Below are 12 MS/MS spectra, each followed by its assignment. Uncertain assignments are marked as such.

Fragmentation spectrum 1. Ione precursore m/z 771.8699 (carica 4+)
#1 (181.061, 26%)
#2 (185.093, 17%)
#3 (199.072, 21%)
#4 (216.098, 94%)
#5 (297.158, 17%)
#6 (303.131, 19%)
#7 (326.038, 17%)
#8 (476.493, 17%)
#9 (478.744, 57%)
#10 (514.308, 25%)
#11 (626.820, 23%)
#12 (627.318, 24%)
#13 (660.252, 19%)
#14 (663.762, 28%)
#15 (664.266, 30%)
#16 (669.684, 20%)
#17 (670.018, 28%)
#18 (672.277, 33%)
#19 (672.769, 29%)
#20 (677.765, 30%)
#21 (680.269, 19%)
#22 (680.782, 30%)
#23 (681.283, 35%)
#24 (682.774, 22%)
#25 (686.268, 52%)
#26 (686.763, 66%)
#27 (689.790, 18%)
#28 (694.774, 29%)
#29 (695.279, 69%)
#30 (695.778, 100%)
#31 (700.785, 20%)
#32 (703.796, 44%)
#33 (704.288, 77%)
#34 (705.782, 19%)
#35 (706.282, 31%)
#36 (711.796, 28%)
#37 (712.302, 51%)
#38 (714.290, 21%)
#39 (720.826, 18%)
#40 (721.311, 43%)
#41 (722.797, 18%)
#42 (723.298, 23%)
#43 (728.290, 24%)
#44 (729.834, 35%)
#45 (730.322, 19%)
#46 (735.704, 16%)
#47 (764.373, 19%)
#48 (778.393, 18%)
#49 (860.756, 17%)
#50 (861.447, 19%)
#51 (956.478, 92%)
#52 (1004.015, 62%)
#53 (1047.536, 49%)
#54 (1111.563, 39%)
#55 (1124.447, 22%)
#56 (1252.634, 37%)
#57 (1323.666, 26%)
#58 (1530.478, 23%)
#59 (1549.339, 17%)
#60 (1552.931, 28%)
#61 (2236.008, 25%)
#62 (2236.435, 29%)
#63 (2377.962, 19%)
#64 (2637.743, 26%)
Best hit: SQSSDTEQQSPTSGGGKVAPAQPSEEGPGRK, probable
Bond coverage: 11 of 30
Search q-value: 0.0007
Precursor neutral mass: 3083.450 Da
Order taken from the database: S1-Q2, S4-D5, T6-Q8, P11-S13, G14-V18, P20-Q22, P23-E26, G27-K31
Peak labels: y5 514.308; y9 956.478; y9++ 478.744; y12 1252.634; y12++ 626.820; y13 1323.666; y18++ 861.447; y21++ 1004.015; y21+++ 669.684; y22++ 1047.536; y23++ 1111.563; y26+++ 860.756; b2 216.098; b3 303.131; b2-NH3 199.072; internal PAQ 297.158; y12++ 13C 627.318; y21+++ 13C 670.018

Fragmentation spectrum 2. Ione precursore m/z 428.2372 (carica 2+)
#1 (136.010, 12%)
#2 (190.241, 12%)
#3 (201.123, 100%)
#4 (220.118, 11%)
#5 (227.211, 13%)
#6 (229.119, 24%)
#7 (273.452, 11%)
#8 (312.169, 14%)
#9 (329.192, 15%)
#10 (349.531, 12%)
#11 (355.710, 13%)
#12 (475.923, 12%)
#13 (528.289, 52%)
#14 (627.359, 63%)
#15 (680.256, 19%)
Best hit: DLVAQGPR, probable
Bond coverage: 3 of 7
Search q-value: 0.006
Precursor neutral mass: 854.460 Da
Order taken from the database: D1-L2, A4-Q5, G6-R8
Peak labels: y3 329.192; y5 528.289; y6 627.359; b2 229.119; y3-NH3 312.169; a2 201.123

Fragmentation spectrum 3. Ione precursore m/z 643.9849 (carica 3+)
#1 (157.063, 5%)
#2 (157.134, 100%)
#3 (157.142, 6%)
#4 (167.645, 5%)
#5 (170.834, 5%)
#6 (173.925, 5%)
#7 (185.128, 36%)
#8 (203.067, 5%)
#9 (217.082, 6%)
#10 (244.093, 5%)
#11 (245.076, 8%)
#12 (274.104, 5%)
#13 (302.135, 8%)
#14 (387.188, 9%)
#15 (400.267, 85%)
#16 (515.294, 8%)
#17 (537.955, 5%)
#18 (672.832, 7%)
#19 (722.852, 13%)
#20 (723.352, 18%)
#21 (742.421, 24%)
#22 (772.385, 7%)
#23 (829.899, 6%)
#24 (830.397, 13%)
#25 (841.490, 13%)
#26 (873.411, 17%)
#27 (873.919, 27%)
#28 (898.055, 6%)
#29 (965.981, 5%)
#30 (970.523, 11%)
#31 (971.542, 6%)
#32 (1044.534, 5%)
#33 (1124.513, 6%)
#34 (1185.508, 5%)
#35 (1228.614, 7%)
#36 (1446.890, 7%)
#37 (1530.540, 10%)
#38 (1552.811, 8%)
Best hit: ALSDVTDEEEVQVDPRK, confident
Bond coverage: 9 of 16
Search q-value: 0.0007
Precursor neutral mass: 1928.933 Da
Order taken from the database: A1-L2, T6-D7, Q12-V13, P15-K17
Peak labels: y3 400.267; y4 515.294; y6 742.421; y7 841.490; y10 1228.614; y12++ 722.852; y13++ 772.385; y14++ 829.899; y15++ 873.411; b2 185.128; b4 387.188; a2 157.134; internal SD 203.067; internal TD 217.082; internal DE 245.076; internal SDV 302.135; y12++ 13C 723.352; y15++ 13C 873.919

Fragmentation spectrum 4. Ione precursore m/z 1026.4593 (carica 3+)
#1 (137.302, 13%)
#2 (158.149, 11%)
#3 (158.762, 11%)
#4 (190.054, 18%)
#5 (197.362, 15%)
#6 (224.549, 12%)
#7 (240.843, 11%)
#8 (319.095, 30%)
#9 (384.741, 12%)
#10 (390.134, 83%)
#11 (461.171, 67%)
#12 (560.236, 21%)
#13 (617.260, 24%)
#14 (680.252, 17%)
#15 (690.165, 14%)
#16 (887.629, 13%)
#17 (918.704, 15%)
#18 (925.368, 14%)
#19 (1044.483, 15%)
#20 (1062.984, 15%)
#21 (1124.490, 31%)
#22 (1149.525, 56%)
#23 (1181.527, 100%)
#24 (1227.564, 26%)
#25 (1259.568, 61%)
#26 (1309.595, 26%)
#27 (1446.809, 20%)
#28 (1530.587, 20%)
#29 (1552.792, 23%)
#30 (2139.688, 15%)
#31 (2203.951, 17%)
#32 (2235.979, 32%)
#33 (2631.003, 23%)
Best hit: [Acetyl]-M[Oxidation]EAAVGVPDGGDQGGAGPREDATPM[Oxidation]DAYLR, possible
Precursor neutral mass: 3076.356 Da
Peak labels: y23++ 1181.527; y25++ 1259.568; b1 190.054; b2 319.095; b3 390.134; b4 461.171; b5 560.236; b6 617.260; y22-NH3++ 1124.490; y23-CH4SO++ 1149.525; y25-CH4SO++ 1227.564

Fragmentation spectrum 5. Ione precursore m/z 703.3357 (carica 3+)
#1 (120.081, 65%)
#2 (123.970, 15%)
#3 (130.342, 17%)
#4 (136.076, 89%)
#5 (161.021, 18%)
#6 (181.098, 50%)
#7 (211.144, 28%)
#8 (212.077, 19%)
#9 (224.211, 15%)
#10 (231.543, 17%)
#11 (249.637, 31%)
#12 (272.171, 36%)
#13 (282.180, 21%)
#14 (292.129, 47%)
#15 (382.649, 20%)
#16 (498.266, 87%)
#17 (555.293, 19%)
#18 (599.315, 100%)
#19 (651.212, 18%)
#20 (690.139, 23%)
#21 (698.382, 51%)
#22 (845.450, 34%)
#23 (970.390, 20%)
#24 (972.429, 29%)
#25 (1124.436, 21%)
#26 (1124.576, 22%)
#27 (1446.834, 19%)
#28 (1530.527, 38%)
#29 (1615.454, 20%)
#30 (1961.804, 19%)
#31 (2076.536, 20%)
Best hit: YQPLASTASDNDFVTPEPR, probable
Bond coverage: 6 of 18
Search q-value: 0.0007
Precursor neutral mass: 2106.985 Da
Order taken from the database: Y1-Q2, P3-D12, P16-E17, P18-R19
Peak labels: y2 272.171; y4 498.266; y4++ 249.637; y5 599.315; y6 698.382; y7 845.450; b2 292.129; b5-H2O 555.293; internal PL 211.144; internal PLA 282.180; immonium F 120.081; immonium Y 136.076

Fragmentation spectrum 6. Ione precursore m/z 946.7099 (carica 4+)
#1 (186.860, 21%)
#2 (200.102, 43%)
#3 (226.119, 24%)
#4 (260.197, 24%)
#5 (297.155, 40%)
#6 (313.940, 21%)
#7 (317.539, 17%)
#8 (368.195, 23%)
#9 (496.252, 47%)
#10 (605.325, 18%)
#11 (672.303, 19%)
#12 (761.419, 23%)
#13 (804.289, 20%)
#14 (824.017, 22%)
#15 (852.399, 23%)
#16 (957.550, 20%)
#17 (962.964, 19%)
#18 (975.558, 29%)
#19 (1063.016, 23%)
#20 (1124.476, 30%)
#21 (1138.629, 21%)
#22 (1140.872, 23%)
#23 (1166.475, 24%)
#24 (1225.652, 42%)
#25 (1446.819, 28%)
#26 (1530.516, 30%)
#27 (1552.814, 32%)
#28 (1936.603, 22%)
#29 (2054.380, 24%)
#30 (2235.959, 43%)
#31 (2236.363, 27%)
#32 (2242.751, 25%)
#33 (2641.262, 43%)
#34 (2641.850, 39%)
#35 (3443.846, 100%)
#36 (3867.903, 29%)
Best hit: AQPGAAPGIYQQSAEASSSQGTAANSQSYTIM[Oxidation]SPAVLK, possible
Precursor neutral mass: 3782.810 Da
Peak labels: y2 260.197; y7 761.419; y9 975.558; y10 1138.629; y11 1225.652; b2 200.102; b3 297.155; b6 496.252; y9-H2O 957.550; internal PGA 226.119

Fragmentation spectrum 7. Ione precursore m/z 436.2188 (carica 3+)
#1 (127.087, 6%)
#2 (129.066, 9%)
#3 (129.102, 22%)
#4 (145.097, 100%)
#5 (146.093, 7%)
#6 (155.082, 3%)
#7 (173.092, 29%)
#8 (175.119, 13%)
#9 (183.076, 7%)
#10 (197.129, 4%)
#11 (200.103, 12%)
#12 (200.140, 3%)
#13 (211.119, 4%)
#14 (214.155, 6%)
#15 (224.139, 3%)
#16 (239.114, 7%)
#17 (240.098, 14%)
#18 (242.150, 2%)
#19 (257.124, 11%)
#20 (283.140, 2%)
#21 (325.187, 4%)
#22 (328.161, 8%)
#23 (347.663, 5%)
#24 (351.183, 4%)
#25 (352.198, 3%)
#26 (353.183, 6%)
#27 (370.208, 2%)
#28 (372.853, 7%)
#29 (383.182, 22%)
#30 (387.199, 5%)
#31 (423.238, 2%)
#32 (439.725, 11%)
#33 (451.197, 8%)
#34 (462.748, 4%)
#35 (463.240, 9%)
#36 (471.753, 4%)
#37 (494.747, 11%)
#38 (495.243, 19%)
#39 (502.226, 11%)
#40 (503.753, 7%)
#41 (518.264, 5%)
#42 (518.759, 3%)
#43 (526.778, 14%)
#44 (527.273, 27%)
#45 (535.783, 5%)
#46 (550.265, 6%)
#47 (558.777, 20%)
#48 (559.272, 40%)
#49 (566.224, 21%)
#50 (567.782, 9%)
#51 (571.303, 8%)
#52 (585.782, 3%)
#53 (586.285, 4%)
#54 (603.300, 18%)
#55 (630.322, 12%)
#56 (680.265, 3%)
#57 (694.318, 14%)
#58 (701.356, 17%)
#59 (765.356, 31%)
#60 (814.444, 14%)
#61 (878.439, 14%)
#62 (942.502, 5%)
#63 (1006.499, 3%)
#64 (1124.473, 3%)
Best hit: TAQQIAKDM[Oxidation]ER, confident
Bond coverage: 9 of 10
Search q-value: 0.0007
Precursor neutral mass: 1305.635 Da
Order taken from the database: M9-E10
Peak labels: y1 175.119; y3 451.197; y4 566.224; y5 694.318; y5++ 347.663; y6 765.356; y6++ 383.182; y7 878.439; y7++ 439.725; y8 1006.499; y8++ 503.753; y9++ 567.782; y10++ 603.300; b2 173.092; y3-CH4SO 387.199; y4-CH4SO 502.226; y5-CH4SO 630.322; y6-CH4SO 701.356; y6-CH4SO++ 351.183; y7-CH4SO 814.444; y8-CH4SO 942.502; y8-CH4SO++ 471.753; y8-H2O++ 494.747; y8-NH3++ 495.243; y9-CH4SO++ 535.783; y9-H2O++ 558.777; y9-NH3++ 559.272; y10-CH4SO++ 571.303; b2-H2O 155.082; b3-H2O 283.140; a2 145.097; internal AQ 200.103; internal AK 200.140; internal QI-CO 214.155; internal QI 242.150; internal QQ 257.124; internal AQQ 328.161; internal QQI 370.208

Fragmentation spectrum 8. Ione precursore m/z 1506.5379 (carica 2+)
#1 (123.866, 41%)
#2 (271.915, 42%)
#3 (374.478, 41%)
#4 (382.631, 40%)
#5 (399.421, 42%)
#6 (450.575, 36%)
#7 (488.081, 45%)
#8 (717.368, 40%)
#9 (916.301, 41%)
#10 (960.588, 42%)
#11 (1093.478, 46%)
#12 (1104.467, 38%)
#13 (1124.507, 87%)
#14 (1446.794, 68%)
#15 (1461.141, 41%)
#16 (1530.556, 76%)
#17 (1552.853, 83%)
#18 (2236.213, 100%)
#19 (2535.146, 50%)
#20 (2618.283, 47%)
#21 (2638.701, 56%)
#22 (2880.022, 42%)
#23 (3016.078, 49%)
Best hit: unassigned
Precursor neutral mass: 3011.061 Da

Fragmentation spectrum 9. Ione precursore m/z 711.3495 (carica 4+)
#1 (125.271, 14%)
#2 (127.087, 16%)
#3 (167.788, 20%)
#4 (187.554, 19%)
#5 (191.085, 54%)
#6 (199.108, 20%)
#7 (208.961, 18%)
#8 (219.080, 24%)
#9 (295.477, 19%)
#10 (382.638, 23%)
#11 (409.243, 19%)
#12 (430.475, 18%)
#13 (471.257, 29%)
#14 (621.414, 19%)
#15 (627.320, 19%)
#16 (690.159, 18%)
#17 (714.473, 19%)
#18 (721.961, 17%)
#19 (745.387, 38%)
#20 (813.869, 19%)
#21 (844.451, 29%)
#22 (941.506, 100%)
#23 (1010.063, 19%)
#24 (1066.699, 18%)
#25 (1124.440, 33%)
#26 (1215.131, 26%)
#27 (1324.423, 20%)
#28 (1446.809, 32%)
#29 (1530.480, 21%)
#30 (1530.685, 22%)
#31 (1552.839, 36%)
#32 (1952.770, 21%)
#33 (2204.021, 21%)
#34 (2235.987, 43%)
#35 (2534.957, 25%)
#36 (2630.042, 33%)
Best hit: M[Oxidation]APTPIPTRSPSDSSTASTPVAEQIER, possible
Precursor neutral mass: 2841.369 Da
Peak labels: y6 745.387; y7 844.451; y8 941.506; y8++ 471.257; b2 219.080; b6 627.320; a2 191.085; internal PTPI 409.243

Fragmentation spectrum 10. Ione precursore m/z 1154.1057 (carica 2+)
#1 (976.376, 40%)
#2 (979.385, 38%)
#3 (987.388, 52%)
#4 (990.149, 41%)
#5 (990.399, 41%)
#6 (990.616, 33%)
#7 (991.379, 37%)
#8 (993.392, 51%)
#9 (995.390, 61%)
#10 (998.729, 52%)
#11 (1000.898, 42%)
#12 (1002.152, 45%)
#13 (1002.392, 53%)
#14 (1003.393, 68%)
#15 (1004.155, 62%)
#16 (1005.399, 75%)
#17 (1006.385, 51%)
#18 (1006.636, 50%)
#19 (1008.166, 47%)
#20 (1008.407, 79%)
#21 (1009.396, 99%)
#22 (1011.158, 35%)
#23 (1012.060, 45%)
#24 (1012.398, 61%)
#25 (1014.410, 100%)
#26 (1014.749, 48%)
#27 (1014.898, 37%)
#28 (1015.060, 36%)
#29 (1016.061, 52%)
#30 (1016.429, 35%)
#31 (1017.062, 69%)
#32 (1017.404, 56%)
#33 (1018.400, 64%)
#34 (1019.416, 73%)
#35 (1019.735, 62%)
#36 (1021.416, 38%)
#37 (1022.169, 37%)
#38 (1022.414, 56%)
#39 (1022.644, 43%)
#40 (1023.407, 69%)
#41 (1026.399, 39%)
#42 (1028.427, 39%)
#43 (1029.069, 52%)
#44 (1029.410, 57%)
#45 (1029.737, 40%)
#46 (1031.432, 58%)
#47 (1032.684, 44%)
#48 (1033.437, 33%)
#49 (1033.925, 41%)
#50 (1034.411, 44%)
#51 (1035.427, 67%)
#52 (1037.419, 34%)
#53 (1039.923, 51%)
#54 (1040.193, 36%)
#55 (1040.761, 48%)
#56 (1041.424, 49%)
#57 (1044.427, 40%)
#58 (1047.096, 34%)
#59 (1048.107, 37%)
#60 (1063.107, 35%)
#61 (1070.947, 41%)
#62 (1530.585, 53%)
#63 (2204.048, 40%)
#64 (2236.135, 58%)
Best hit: no reliable match
Precursor neutral mass: 2306.197 Da

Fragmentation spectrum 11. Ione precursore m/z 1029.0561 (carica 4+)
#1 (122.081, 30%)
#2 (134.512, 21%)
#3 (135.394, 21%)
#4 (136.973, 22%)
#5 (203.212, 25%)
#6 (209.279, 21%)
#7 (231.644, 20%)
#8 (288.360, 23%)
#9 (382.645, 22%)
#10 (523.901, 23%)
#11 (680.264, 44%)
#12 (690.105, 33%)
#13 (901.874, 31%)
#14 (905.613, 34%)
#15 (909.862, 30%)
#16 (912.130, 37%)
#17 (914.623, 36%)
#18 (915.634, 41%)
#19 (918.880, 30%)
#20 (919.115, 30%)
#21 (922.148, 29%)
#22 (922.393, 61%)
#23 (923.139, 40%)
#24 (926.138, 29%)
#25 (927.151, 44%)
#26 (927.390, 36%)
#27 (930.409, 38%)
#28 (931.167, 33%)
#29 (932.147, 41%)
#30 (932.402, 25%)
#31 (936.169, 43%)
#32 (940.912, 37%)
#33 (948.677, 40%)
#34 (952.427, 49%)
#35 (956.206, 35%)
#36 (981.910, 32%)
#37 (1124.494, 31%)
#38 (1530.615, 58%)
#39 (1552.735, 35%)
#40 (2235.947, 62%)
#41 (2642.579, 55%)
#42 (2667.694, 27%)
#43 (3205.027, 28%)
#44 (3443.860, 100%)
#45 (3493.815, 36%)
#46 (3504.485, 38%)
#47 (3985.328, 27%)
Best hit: none found
Precursor neutral mass: 4112.195 Da

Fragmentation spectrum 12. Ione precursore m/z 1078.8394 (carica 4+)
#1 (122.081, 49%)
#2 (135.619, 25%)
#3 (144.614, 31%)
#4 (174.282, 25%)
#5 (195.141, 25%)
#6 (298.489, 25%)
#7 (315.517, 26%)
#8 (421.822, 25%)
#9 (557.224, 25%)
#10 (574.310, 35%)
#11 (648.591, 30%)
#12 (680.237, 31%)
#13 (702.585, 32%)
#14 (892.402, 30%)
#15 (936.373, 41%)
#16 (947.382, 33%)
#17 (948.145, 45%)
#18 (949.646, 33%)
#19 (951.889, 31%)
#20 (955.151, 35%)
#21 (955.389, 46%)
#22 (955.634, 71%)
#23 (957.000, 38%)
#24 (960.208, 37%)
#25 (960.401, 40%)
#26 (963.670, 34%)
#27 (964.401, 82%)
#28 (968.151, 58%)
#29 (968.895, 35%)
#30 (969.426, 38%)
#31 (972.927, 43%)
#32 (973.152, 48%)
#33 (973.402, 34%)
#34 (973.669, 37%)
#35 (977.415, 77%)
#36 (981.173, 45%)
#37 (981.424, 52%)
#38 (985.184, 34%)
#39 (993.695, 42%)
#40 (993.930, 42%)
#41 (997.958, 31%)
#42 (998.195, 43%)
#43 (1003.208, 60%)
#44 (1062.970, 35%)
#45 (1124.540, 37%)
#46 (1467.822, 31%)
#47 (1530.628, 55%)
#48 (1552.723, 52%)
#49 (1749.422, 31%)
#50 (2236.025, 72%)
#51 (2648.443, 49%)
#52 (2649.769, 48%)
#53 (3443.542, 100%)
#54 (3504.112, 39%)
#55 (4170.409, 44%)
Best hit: no reliable match
Precursor neutral mass: 4311.328 Da

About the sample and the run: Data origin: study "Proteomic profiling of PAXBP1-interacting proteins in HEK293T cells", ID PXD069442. Sampled organism(s): Homo sapiens. The study maps the protein interaction network of the spliceosome assembly factor PAXBP1 in HEK293T cells to understand how it mediates spliceosome assembly and alternative splicing. The sample: strain: HEK293T; material: cells; extract: in-gel tryptic digest of gel slices. The protease here was trypsin. The mass spectrometer used was Orbitrap Fusion, with HCD as the fragmentation method.